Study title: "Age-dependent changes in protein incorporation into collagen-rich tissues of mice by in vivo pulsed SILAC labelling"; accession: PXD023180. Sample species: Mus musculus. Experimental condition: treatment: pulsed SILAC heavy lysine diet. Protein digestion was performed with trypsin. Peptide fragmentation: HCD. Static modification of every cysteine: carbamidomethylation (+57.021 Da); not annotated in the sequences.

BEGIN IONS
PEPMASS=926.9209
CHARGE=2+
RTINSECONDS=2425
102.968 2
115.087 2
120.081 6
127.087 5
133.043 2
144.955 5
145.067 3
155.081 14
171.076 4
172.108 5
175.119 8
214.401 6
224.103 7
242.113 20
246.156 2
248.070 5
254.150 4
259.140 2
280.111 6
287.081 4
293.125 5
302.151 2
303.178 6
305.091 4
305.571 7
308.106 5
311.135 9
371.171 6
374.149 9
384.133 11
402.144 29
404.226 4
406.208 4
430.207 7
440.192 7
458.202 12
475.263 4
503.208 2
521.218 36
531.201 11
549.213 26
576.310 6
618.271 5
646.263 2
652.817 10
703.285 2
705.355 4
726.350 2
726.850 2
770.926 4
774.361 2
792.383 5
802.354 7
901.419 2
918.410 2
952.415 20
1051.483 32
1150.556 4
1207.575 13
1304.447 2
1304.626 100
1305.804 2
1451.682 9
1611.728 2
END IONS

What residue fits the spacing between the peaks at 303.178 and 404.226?
Gap 101.048: threonine (T), residue mass 101.048.

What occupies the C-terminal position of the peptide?
Arginine [R].

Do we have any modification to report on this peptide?
Modifications to report: none.

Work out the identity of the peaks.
{"175.119": "y1", "246.156": "y2", "303.178": "y3", "404.226": "y4", "475.263": "y5", "576.310": "y6", "705.355": "y7", "792.383": "y8", "952.415": "y9", "1051.483": "y10", "1150.556": "y11", "1207.575": "y12", "1304.626": "y13", "652.817": "y13 2+", "1451.682": "y14", "726.350": "y14 2+", "1611.728": "y15", "155.081": "b2", "242.113": "b3", "402.144": "b4", "549.213": "b5", "646.263": "b6", "703.285": "b7", "802.354": "b8", "901.419": "b9", "224.103": "b3-H2O", "384.133": "b4-H2O", "531.201": "b5-H2O", "127.087": "a2", "374.149": "a4", "521.218": "a5", "618.271": "a6", "774.361": "a8", "918.410": "p-NH3 2+", "248.070": "internal SC", "254.150": "internal PGV", "280.111": "internal CF-CO", "287.081": "internal GSC-H2O", "302.151": "internal FPG", "305.091": "internal GSC", "308.106": "internal CF", "120.081": "immonium F", "133.043": "immonium C(cam)", "726.850": "y14 2+ isotope"}

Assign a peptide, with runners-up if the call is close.
- PGSCFPGVVCSETATGAR (firm, 99%)

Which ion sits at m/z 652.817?
m/z 652.817 is identified as y13 2+, representing the last 13 residues (PGVVCSETATGAR), charge 2+.

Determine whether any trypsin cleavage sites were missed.
Count: 0.

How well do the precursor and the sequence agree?
Calculated m/z: 926.9195; error: +1.6 ppm.